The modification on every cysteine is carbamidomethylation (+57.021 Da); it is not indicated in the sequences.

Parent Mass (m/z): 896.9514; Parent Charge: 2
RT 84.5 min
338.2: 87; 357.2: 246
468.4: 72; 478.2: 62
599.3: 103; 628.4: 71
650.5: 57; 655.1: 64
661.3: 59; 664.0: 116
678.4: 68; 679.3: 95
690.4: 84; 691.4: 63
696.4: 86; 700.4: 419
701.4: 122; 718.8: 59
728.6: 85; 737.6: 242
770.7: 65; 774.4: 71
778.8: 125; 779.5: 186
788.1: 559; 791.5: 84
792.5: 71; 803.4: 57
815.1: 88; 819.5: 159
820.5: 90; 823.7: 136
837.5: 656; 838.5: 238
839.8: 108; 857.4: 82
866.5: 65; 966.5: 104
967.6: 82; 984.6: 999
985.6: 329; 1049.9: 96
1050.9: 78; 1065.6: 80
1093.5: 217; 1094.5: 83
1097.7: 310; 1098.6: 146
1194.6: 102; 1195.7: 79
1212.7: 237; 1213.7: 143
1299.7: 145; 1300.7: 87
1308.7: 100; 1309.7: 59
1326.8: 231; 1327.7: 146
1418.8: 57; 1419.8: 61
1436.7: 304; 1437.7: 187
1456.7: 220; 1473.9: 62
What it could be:
1) FATFNDIFHTNQPLK 99%
PTMs: none | Calculated monoisotopic mass: 1791.8944 Da | Precursor mass error: -3.4 ppm | Matched intensity: 77% | Backbone bonds with an ion: 11 of 14 | Precursor neutral mass: 1791.888 Da
Interpreted peaks: 357.2 y3, 468.4 y4-NH3, 599.3 y5, 664.0 y11 2+, 678.4 b6-H2O, 679.3 b6-NH3, 696.4 b6, 700.4 y6, 701.4 y6 13C, 728.6 y12-H2O 2+, 737.6 y12 2+, 788.1 y13 2+, 791.5 b7-H2O, 819.5 y7-H2O, 823.7 y14 2+, 837.5 y7, 838.5 y7 13C, 966.5 y8-H2O, 967.6 y8-H2O 13C, 984.6 y8, 985.6 y8 13C, 1093.5 b9, 1094.5 b9 13C, 1097.7 y9, 1098.6 y9 13C, 1194.6 b10 or y10-H2O, 1212.7 y10, 1213.7 y10 13C, 1308.7 y11-H2O or b11, 1326.8 y11, 1327.7 y11 13C, 1418.8 b12-H2O, 1419.8 b12-NH3, 1436.7 b12, 1437.7 b12 13C, 1456.7 y12-NH3, 1473.9 y12

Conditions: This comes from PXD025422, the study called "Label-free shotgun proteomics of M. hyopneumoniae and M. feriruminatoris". The study covers Mesomycoplasma hyopneumoniae 232 and Mycoplasma feriruminatoris. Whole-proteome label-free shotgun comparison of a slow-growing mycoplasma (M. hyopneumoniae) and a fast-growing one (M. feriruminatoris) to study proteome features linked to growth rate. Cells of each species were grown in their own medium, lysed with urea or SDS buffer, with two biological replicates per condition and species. Experimental condition: strain: 232; material: cells; medium: Hayflick medium without glucose with 0.5% sodium pyruvate; time: 48 h growth. The proteins had been digested by trypsin. Instrument and fragmentation method: LTQ Orbitrap Velos, CID. Expect fragment mass errors of up to 0.5 m/z.